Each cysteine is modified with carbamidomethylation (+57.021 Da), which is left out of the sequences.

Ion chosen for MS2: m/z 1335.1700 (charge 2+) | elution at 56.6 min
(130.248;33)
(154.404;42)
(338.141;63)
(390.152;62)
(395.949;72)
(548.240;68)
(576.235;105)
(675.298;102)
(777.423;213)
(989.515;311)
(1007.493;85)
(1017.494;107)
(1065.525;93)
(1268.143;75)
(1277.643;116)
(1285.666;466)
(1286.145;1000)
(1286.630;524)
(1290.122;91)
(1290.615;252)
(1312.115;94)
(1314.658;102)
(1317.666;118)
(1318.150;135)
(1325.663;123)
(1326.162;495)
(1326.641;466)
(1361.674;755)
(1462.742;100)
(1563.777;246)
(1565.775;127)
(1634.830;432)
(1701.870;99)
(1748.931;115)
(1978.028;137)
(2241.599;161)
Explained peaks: 777.423 y_7; 989.515 y_9 +PD; 1361.674 y_12 +PQF; 1462.742 y_13 +T; 1563.777 y_14 +T; 1634.830 y_15 +A; 1285.666 y_23^2+; 390.152 b_4-H2O; 576.235 b_5-H2O; 675.298 b_6-H2O; 1017.494 b_9-H2O; 1290.615 b_12-H2O; 1326.162 parent-H2O^2+; 1326.641 parent-NH3^2+
Top candidate: [Acetyl]-GHNGWVTQIATTPQFPDMILSASR
Estimated probability: 90%
Close rivals: none in contention
PTMs: acetylation on the N-terminus | Elemental formula: C118H181N33O36S | Theoretical neutral mass: 2668.3068 Da | Intensity explained: 54% | Bond coverage: 7 of 23 | Protein: Small ribosomal subunit protein RACK1 (RACK1, P63244) | Order not fixed by the main ion series: H2-I9, P13-F15, P16-D17, M18-R24

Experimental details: Sampled organism(s): Homo sapiens. Enzymatic digestion was performed using trypsin. Peptide fragmentation: HCD.